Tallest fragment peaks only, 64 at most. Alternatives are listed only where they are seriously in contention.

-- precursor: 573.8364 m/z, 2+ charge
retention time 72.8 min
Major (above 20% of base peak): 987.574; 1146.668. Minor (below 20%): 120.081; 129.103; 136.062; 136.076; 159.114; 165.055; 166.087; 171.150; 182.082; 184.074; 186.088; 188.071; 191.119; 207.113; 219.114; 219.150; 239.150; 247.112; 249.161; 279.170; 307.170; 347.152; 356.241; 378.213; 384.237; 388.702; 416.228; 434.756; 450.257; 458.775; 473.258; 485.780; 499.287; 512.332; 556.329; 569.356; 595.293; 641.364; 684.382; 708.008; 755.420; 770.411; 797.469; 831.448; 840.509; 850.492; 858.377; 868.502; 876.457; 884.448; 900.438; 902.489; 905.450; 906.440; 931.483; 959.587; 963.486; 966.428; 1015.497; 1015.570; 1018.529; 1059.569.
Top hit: RQVKGDLAFL
Match probability: 99%
Next best: none close
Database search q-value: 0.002
Protein match: NF-kappa-B inhibitor alpha (NFKBIA, P25963)
Location: 95-104
Measured neutral mass: 1145.658 Da
Order not shown by the fragments: R1-V3
Labelled peaks: y2 (279.170), b3 (384.237), b4 (512.332), b5 (569.356), b6 (684.382), b7 (797.469), b8 (868.502), b8++ (434.756), b9 (1015.570), b8-H2O (850.492), b9-H2O++ (499.287), a3 (356.241), a8 (840.509), a9 (987.574), prec (1146.668), F immonium (120.081)

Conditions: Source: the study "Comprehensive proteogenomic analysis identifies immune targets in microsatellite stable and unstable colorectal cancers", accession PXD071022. Taxon: Homo sapiens. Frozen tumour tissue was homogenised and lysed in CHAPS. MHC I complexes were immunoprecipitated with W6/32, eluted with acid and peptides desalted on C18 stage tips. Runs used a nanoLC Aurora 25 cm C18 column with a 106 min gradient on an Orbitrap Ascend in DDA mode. Recorded for this sample: material: primary tumor tissue (colon); clinical group: gastrointestinal stromal tumor; extract: HLA class I peptides (W6/32 immunoprecipitation). Sample preparation did not include digestion with a protease. Instrument | Orbitrap Ascend.